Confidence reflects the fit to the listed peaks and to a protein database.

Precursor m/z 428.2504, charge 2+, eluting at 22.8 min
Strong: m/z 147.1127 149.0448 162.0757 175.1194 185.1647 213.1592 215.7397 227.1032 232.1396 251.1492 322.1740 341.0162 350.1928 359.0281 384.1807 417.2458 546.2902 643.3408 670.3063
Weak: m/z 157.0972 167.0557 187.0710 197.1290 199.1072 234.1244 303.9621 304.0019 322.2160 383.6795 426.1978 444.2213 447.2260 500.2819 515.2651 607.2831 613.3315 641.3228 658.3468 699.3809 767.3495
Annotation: 147.1127: y1, 417.2458: y4, 546.2902: y5, 643.3408: y6, 322.1740: y6++, 213.1592: b2, 185.1647: a2, 426.1978: PEAQ internal
Peptide call: VLPEAQAK
Estimated probability: 0.95
Could also be: none in contention
Theoretical neutral mass: 854.4862 Da; Mass error: +0.1 ppm; Matched intensity: 40%; Backbone bonds with an ion: 4 of 7; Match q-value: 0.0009; Source protein: Proteasome activator complex subunit 1 (PSME1, Q4U5R3); Location: 6-13; Species: Bos taurus; Precursor neutral mass: 854.486 Da; Order not fixed by the main ion series: V1-L2, A5-A7

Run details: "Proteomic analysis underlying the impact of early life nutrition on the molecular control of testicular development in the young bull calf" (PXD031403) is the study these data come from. The sample derives from Bos taurus. Recorded for this sample: material: testes parenchyma. enzyme=trypsin. Which instrument and fragmentation? Q Exactive and HCD.